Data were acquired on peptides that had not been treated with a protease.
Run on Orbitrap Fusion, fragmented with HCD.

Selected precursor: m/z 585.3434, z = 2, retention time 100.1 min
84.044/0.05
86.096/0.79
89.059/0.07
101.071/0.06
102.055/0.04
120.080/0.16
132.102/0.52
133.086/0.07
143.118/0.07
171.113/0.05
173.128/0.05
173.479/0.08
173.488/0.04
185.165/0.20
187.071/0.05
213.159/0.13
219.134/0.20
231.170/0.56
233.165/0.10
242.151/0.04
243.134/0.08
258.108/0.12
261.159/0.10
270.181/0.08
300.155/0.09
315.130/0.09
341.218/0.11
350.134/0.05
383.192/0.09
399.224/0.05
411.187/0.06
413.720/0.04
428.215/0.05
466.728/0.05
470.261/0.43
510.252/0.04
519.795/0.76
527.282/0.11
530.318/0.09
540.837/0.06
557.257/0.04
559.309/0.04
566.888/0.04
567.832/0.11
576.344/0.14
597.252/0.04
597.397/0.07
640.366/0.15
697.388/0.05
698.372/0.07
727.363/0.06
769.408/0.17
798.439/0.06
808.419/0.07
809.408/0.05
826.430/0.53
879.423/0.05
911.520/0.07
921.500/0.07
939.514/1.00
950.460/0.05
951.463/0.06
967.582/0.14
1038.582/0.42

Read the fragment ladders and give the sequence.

Given a precursor m/z of 585.3434 and a charge of 2+, the neutral mass equals 1168.672 Da.

With water plus a proton (19.018) as the starting point, the y ladder from the C-terminus reads:
y1 132.102: +113.084 = L/I
y2 231.170: +99.068 = V
y 530.318: +299.148 = maybe L/I + W; order not shown
From the final y ion to the full peptide (MH+): 639.36 = residues not identified by this step

The b series is read from the N-terminus and starts from a proton (1.007):
b2 213.159: +212.152 = maybe L/I + V; order not shown
b3 341.218: +128.059 = Q
b4 470.261: +129.043 = E
b5 527.282: +57.021 = G
b6 640.366: +113.084 = L/I
b7 769.408: +129.042 = E
b8 826.430: +57.022 = G
b9 939.514: +113.084 = L/I
b10 1038.582: +99.068 = V
The gap from the last b ion to the whole peptide (MH+, less water) is 113.09, which corresponds to L/I

Partial sequence: {212.152}QEGLEGLVL. L stands for leucine or isoleucine, which have the same mass.

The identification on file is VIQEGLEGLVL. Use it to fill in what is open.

VI accounts for the 212.152 gap (calc. 212.152).
Calculated mass 1168.670 Da; observed 1168.672 Da.

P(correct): 0.99
Marked peaks:
- b9, 939.514
- imm(L/I), 86.096
- y2, 231.170
- b8, 826.430
- y1, 132.102
- b4, 470.261
- b10, 1038.582
- a2, 185.165
- b7, 769.408
- b6, 640.366
- b2, 213.159
- int QE, 258.108
- b3, 341.218
- b5, 527.282
- y5, 530.318
- int EGL, 300.155
- int QEG, 315.130
- int LE, 243.134
- int GLV, 270.181
- b8-H2O, 808.419
- b9-H2O, 921.500
- a9, 911.520
- int GL-CO, 143.118
- imm(Q), 101.071
- a8, 798.439
- int EGLV, 399.224
- int IQEG, 428.215
- b8-NH3, 809.408
- int GL, 171.113
- imm(E-H2O), 84.044
- int EG, 187.071
- int IQ, 242.151
- imm(E), 102.055
- b5-NH3, 510.252